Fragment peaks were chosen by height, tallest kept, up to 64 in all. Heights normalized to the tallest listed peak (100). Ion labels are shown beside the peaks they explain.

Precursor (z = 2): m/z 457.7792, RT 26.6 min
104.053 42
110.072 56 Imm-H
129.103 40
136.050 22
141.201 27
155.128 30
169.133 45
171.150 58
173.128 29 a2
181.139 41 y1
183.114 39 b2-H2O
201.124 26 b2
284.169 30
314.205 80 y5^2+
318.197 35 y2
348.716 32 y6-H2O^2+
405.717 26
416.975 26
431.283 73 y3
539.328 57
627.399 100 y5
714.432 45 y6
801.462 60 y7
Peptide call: LSSPVLHR[Label:13C(6)] - 99%
Molecular formula: C34[13C]6H69N13O11
Mass error: -0.3 ppm
Intensity explained: 60%
From protein: Drebrin (DBN1, Q16643)
Residues: 140-147
Protein's organism: Homo sapiens
Observed mass: 913.544 Da
Order not shown by the fragments: P4-V5

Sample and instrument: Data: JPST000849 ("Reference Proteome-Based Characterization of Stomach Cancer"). Material from Homo sapiens was analysed. Conditions of this sample: strain: MKN-45; material: cells; health: stomach cancer; fraction: fraction 7. The digestion used trypsin. Fragment spectra were generated by HCD and measured on Q Exactive.